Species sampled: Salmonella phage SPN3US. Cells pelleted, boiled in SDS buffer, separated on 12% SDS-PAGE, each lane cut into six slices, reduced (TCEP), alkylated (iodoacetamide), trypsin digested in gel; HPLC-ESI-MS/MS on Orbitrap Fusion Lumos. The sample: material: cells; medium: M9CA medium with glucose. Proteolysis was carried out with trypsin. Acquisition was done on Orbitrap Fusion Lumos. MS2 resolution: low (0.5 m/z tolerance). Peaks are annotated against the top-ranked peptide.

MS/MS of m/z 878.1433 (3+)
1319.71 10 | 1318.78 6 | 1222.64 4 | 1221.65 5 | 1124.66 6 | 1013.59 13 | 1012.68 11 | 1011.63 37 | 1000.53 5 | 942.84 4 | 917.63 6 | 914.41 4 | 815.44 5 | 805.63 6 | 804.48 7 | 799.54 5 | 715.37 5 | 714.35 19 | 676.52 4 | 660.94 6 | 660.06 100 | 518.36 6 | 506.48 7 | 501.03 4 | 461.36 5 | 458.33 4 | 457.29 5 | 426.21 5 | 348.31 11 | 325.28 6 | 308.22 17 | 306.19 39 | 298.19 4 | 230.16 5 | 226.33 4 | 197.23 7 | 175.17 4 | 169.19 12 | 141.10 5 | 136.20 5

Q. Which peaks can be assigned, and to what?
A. y1 +R 175.17, y2 +M 306.19, y4 +PD 518.36, y6 +PV 714.35, y7 +T 815.44, y8 +V 914.41, y9 +P 1011.63, y9++ 506.48, y10 +L 1124.66, y11 +P 1221.65, y12 +P 1318.78, y12++ 660.06, b3 +LAY 348.31, b4 +L 461.36, b6 +SQ 676.52, b7 +Q 804.48, b8 +L 917.63, b9-H2O 1000.53, Y immonium 136.20, y6 13C 715.37, y9 13C 1012.68, y11 13C 1222.64

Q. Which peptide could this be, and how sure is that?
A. {"LAYLSQQLTQPAPPLPVTPVPDMR": "99%"}

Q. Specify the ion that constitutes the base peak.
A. Peak m/z 660.06 -> y12++: the last 12 residues (PPLPVTPVPDMR), charge 2+.

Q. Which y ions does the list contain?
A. y1, y2, y4, y6, y7, y8, y9, y10, y11 and y12.